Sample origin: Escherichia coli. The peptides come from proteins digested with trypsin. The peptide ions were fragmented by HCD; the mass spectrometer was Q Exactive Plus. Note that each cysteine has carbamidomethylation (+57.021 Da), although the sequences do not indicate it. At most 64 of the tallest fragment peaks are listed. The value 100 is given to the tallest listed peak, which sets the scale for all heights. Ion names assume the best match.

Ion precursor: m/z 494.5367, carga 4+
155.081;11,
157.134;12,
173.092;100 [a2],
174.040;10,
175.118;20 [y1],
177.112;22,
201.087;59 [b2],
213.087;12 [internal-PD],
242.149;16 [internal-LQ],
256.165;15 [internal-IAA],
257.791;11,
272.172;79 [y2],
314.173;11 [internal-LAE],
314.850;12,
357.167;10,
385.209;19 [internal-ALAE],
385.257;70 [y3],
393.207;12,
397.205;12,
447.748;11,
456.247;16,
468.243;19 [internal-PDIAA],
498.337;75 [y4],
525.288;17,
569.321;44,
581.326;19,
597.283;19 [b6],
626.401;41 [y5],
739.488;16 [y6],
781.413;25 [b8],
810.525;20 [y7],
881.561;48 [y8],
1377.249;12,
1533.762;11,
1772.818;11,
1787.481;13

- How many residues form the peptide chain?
  It contains 19 residues.

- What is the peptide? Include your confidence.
  1. AEPDIAALAELAALQLLPR: confident, 99%

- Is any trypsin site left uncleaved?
  No.

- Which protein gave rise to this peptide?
  Lysine-sensitive aspartokinase 3 (lysC, P08660), residues 155 to 173.